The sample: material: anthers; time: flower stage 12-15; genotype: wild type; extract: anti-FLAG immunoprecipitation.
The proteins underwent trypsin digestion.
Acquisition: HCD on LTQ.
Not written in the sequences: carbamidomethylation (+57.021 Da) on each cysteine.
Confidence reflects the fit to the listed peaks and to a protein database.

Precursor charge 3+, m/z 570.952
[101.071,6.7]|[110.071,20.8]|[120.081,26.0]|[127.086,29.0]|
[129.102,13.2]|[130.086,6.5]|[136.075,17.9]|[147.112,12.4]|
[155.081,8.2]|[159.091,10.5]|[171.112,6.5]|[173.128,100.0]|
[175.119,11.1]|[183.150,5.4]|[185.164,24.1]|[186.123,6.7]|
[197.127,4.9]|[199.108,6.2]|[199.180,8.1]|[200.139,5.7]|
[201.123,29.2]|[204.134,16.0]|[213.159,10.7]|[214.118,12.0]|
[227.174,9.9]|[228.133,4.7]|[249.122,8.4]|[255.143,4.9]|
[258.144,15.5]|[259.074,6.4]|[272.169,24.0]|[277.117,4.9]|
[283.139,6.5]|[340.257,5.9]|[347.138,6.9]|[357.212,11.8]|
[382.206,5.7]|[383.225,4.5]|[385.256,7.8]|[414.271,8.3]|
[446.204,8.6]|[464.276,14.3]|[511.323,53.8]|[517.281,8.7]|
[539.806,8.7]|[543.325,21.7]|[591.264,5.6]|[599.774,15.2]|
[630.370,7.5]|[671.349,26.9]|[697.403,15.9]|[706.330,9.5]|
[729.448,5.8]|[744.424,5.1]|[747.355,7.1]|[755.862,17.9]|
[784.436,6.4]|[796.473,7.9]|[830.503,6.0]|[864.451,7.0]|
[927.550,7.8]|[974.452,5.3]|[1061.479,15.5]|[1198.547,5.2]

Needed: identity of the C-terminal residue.
Arginine, R.

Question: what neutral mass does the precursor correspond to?
In daltons, 1709.834, from (m/z − 1.00728) × 3.

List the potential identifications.
SLVNVHSCENWLPR
Conf.: 99%

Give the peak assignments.
110.071 imm(H); 159.091 imm(W); 173.128 a2; 175.119 y1; 201.123 b2; 255.143 y2-NH3; 272.169 y2; 385.256 y3; 591.264 y9-NH3++; 599.774 y9++; 706.330 y11++; 747.355 y12-NH3++; 755.862 y12++; 974.452 y7; 1061.479 y8; 1198.547 y9

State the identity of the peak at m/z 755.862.
m/z 755.862 is labelled y12++, which refers to the last 12 residues (VNVHSCENWLPR), charge 2+.

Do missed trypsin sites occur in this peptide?
Missed cleavages: none.

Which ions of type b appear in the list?
b2.